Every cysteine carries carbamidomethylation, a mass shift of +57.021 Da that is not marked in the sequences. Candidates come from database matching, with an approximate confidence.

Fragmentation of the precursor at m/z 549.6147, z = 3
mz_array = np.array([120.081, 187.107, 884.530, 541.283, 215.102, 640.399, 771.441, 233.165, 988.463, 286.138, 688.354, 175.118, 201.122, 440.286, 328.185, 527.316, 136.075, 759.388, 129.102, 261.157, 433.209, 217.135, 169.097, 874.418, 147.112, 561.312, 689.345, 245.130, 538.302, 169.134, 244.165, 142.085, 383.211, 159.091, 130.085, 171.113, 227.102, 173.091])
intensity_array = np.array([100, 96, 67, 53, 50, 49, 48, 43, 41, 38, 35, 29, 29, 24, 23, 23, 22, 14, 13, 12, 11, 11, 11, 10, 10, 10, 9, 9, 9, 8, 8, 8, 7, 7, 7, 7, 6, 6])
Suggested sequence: LGDIFINDAFGTAHR
Confidence: firm
Formula: C74H111N21O22
Mass error: +0.6 ppm
Bond coverage: 9 of 14
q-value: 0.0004
Protein: Phosphoglycerate kinase (PBANKA_0823400, A0A509AIM6)
Protein positions: 156-170
Order taken from the database: L1-G2, I4-I6, G11-T12, A13-H14
Fragment ions: 120.081 is immonium F, 171.113 is b2, 175.118 is y1, 286.138 is b3, 383.211 is y3, 433.209 is GDIF internal, 541.283 is y5, 688.354 is y6, 759.388 is y7, 874.418 is y8, 988.463 is y9

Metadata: The proteins underwent trypsin digestion. Spectra from Q Exactive Plus.